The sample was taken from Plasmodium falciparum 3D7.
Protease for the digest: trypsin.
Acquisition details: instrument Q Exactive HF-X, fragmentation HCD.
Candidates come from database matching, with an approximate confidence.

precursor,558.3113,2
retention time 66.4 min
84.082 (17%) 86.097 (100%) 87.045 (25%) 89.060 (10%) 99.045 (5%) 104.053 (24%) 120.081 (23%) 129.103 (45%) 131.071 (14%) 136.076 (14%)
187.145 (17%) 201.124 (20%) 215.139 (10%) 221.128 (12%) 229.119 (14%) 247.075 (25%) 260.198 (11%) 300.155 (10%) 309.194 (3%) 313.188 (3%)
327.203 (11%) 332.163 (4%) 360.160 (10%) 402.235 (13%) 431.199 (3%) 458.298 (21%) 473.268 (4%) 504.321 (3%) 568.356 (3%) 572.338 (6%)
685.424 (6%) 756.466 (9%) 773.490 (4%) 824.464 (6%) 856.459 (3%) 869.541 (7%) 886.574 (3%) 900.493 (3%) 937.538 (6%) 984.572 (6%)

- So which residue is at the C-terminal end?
  L/I, leucine or isoleucine.

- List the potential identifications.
  MDLALNPTKL
Confidence: near certain, 99%

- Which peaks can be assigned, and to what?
  84.082 = immonium K-NH3; 86.097 = immonium L/I; 104.053 = immonium M; 201.124 = int. DL-CO; 229.119 = int. DL; 247.075 = b2; 260.198 = y2; 300.155 = int. DLA; 309.194 = int. PTK-H2O; 327.203 = int. PTK; 332.163 = a3; 360.160 = b3; 431.199 = b4; 458.298 = y4; 572.338 = y5; 685.424 = y6; 756.466 = y7; 869.541 = y8; 984.572 = y9

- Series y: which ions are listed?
  y2, y4, y5, y6, y7, y8 and y9.